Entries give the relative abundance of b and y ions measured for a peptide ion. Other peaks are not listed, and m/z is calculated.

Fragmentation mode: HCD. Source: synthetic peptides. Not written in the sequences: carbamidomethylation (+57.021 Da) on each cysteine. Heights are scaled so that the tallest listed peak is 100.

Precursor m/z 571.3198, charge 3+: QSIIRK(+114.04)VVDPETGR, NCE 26
175.119	2.0 y1
216.098	4.0 b2
280.145	31.0 y5^2
329.182	2.0 b3
333.188	6.0 y3
337.659	3.0 y6^2
470.290	8.0 b7^2
519.825	6.0 b8^2
557.796	2.0 y9^2
559.283	100.0 y5
577.338	9.0 b9^2
598.367	2.0 b5
635.847	11.0 y10^2
674.310	39.0 y6
692.389	17.0 y11^2
748.931	22.0 y12^2
773.379	34.0 y7
792.447	16.0 y13^2
872.447	2.0 y8
939.573	3.0 b7
1153.669	4.0 b9

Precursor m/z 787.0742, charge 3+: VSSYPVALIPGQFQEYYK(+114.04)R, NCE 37
175.119	16.0 y1
187.108	13.0 b2
274.140	5.0 b3
417.257	9.0 y2
534.256	2.0 b5
580.320	18.0 y3
704.361	1.0 b7
715.347	18.0 y10^2
743.383	33.0 y4
771.889	2.0 y11^2
872.426	30.0 y5
1000.485	23.0 y6
1147.553	23.0 y7
1275.612	4.0 y8
1332.633	13.0 y9
1429.686	100.0 y10
1542.770	7.0 y11
1655.854	2.0 y12
1726.891	2.0 y13

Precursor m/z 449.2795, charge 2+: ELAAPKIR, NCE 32
175.119	9.0 y1
243.134	17.0 b2
257.179	32.0 y4^2
288.203	4.0 y2
292.698	14.0 y5^2
314.171	10.0 b3
328.216	12.0 y6^2
384.758	8.0 y7^2
416.298	7.0 y3
513.351	100.0 y4
584.388	31.0 y5
655.425	79.0 y6
768.509	3.0 y7

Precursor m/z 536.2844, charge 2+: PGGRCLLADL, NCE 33
132.102	32.0 y1
155.081	5.0 b2
247.129	42.0 y2
264.621	5.0 b5^2
318.166	5.0 y3
321.163	49.0 b6^2
368.204	6.0 b4
377.705	53.0 b7^2
413.224	25.0 b8^2
470.737	100.0 b9^2
528.235	6.0 b5
641.319	47.0 b6
754.403	53.0 b7
825.440	52.0 b8
917.487	9.0 y8
940.467	53.0 b9
974.509	38.0 y9

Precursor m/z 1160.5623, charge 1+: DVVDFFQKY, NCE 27
215.103	34.0 b2
310.176	38.0 y2
314.171	18.0 b3
429.198	79.0 b4
438.235	40.0 y3
576.266	100.0 b5
585.303	51.0 y4
723.335	68.0 b6
732.372	56.0 y5
847.398	36.0 y6
851.393	31.0 b7
946.467	18.0 y7
979.488	11.0 b8
1045.535	13.0 y8

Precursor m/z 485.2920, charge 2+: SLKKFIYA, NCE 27
201.123	32.0 b2
253.118	100.0 y2
329.218	3.0 b3
359.237	7.0 b6^2
366.202	3.0 y3
385.234	17.0 y6^2
440.768	34.0 b7^2
441.776	15.0 y7^2
457.313	7.0 b4
513.271	2.0 y4
604.382	22.0 b5
641.366	20.0 y5
717.466	69.0 b6
769.461	74.0 y6
880.529	8.0 b7

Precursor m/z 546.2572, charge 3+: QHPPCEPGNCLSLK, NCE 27
147.113	10.0 y1
260.197	5.0 y2
266.125	5.0 b2
310.634	10.0 b5^2
347.229	5.0 y3
375.155	11.0 b6^2
423.682	2.0 b7^2
444.734	100.0 y8^2
460.230	9.0 b4
460.313	5.0 y4
686.323	11.0 y12^2
734.387	11.0 y6
749.304	18.0 b6
791.408	21.0 y7
888.461	73.0 y8
1017.503	2.0 y9

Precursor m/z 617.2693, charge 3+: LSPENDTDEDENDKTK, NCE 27
147.113	1.8 y1
201.123	21.4 b2
248.160	3.6 y2
367.688	3.6 y6^2
376.255	3.6 y3
425.201	3.6 y7^2
489.722	3.6 y8^2
597.760	3.6 y10^2
605.325	3.6 y5
712.295	16.1 y12^2
734.368	3.6 y6
776.816	10.7 y13^2
825.342	100.0 y14^2
849.395	3.6 y7
868.858	14.3 y15^2
978.437	3.6 y8
1093.464	1.8 y9
1194.512	1.8 y10
1423.582	1.8 y12

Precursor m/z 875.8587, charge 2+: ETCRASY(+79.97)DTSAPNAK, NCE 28
147.113	4.0 y1
218.150	12.0 y2
332.193	2.0 y3
429.246	100.0 y4
500.283	13.0 y5
547.229	4.0 b4
587.315	4.0 y6
688.362	21.0 y7
760.814	4.0 y13^2
802.806	10.0 b14^2
803.389	3.0 y8
811.337	11.0 y14^2
1063.355	18.0 b8
1133.451	7.0 y10
1164.403	3.0 b9
1204.488	8.0 y11
1251.435	6.0 b10
1322.472	49.0 b11
1533.568	8.0 b13

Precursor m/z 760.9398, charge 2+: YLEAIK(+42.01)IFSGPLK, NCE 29
147.113	5.0 y1
277.155	62.0 b2
357.250	5.0 y3
406.197	30.0 b3
414.271	22.0 y4
466.284	12.0 y8^2
477.234	37.0 b4
501.303	24.0 y5
522.826	10.0 y9^2
590.318	9.0 b5
622.866	3.0 y11^2
648.372	47.0 y6
760.424	29.0 b6
761.456	56.0 y7
931.561	100.0 y8
1044.645	49.0 y9
1115.682	63.0 y10
1244.725	77.0 y11

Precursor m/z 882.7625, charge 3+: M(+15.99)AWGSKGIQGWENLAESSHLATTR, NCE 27
175.119	30.0 y1
219.080	30.0 b2
349.701	20.0 y6^2
377.214	30.0 y3
405.159	30.0 b3
448.251	40.0 y4
536.773	20.0 y10^2
561.336	10.0 y5
650.336	20.0 y12^2
674.311	20.0 b12^2
698.394	20.0 y6
731.333	20.0 b13^2
785.426	20.0 y7
787.875	40.0 b14^2
847.413	30.0 b8
872.458	40.0 y8
975.472	20.0 b9
1001.501	90.0 y9
1032.493	20.0 b10
1049.537	10.0 y19^2
1072.538	100.0 y10
1121.564	20.0 y21^2
1299.665	20.0 y12
1428.708	10.0 y13